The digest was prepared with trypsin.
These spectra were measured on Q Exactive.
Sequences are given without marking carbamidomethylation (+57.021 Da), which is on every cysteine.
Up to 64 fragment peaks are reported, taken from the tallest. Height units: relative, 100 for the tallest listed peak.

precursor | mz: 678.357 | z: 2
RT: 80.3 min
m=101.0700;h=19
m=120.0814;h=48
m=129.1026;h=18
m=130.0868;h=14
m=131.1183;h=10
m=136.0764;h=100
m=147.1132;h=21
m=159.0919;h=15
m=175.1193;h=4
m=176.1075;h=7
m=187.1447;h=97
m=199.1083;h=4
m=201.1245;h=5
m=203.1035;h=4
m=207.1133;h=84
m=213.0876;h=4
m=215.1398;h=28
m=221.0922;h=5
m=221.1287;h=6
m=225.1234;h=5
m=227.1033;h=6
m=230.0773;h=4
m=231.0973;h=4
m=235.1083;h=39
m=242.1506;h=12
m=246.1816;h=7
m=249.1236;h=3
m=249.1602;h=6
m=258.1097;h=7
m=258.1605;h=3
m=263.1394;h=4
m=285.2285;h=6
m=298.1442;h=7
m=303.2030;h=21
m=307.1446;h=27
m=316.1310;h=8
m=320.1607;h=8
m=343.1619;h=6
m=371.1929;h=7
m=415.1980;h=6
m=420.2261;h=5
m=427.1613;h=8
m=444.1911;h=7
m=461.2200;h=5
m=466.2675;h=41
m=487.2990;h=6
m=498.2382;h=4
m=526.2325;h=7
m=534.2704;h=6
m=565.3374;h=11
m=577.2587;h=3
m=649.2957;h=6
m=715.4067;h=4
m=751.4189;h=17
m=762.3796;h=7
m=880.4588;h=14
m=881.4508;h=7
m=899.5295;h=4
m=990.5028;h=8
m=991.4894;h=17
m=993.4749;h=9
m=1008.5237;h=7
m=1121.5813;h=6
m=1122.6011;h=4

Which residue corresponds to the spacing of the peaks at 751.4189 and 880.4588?
The gap equals 129.0399 and corresponds to glutamate (E), which has a residue mass of 129.0426.

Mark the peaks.
136.0764 (Y immonium) | 207.1133 (a2) | 466.2675 (y4) | 235.1083 (b2) | 147.1132 (y1) | 303.2030 (y3) | 101.0700 (Q immonium) | 129.1026 (y1-H2O) | 991.4894 (y8-NH3) | 751.4189 (y6) | 159.0919 (W immonium) | 130.0868 (y1-NH3) | 880.4588 (y7) | 242.1506 (LQ internal) | 565.3374 (y5) | 990.5028 (y8-H2O) | 320.1607 (VYG internal) | 316.1310 (EW internal) | 258.1097 (QE internal) | 246.1816 (y2) | 444.1911 (QEW internal) | 1008.5237 (y8) | 371.1929 (LQE internal) | 415.1980 (EWV internal) | 221.0922 (YG internal) | 263.1394 (VY internal)

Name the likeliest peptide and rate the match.
AYLQEWVYGVK
ID confidence: 0.99
Probable co-eluting peptide: TLFTELDNICK, 2+, precursor 677.34. Ions: 215.1398 (b2) | 307.1446 (y2) | 420.2261 (y3) | 534.2704 (y4) | 649.2957 (y5) | 762.3796 (y6)